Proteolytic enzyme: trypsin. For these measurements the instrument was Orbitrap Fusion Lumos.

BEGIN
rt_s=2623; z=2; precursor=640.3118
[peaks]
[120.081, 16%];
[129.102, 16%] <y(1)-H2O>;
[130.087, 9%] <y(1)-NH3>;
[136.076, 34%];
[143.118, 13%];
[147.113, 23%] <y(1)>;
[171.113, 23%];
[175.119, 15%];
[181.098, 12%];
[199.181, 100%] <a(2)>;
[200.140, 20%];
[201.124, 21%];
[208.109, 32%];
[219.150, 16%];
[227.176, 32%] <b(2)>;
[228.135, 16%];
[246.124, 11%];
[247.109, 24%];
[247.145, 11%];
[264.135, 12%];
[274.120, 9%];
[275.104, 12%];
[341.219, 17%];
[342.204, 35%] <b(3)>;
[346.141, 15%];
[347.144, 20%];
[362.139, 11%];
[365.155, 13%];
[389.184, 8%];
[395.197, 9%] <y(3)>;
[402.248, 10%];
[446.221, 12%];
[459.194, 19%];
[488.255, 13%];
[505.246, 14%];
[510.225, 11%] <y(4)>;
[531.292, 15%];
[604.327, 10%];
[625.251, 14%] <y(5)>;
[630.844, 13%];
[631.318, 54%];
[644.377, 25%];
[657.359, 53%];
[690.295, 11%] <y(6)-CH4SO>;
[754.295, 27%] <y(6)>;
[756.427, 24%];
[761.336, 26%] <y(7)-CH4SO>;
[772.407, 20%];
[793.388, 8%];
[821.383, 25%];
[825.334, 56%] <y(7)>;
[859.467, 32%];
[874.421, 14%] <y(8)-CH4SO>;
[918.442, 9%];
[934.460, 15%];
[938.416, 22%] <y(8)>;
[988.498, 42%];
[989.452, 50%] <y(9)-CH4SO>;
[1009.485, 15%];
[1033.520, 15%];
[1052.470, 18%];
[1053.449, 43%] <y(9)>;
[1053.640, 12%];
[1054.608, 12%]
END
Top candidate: LIN[+0.9840]LAEDDM[+15.9949]TK 0.99
Modifications: deamidation on N3 and oxidation on M9
Calculated monoisotopic mass: 1278.6013 Da
Mass error: +6.0 ppm
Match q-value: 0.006
Measured neutral mass: 1278.609 Da
Residues the ladder does not order: M9-T10